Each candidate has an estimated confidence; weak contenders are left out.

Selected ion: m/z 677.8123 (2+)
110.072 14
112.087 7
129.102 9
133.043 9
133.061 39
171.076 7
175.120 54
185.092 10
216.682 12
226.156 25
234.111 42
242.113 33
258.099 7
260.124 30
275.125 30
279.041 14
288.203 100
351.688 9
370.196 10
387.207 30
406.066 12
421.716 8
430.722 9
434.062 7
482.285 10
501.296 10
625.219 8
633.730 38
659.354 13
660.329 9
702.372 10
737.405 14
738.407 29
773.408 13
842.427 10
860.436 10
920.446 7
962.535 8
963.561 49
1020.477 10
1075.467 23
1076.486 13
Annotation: 133.06 [y1+], 234.11 [y2+], 275.13 [b2+], 501.30 [b4+], 702.37 [b6+], 351.69 [b6++], 773.41 [b7+], 387.21 [b7++], 860.44 [b8+], 430.72 [b8++], 1020.48 [b9+], 370.20 [b3-H2O+], 842.43 [b8-H2O+], 421.72 [b8-H2O++], 110.07 [imm. H], 133.04 [imm. C(cam)]
Candidates, best first:
1. HHILSNASC[Carbamidomethyl]TTN: 0.99
Mass error: +0.4 ppm
Matched intensity: 32%
Taxon: Frankia alni
Neutral mass: 1353.610 Da
Peptide ends: one end was not made by the enzyme
Residues whose order the peaks leave open: S5-N6

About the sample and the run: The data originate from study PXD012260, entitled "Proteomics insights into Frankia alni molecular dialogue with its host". Organism of origin: Frankia alni ACN14a. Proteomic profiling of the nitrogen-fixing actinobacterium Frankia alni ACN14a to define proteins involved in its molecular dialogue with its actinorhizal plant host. The sample: strain: ACN14a. The proteins had been digested by trypsin. Spectra were acquired on Q Exactive.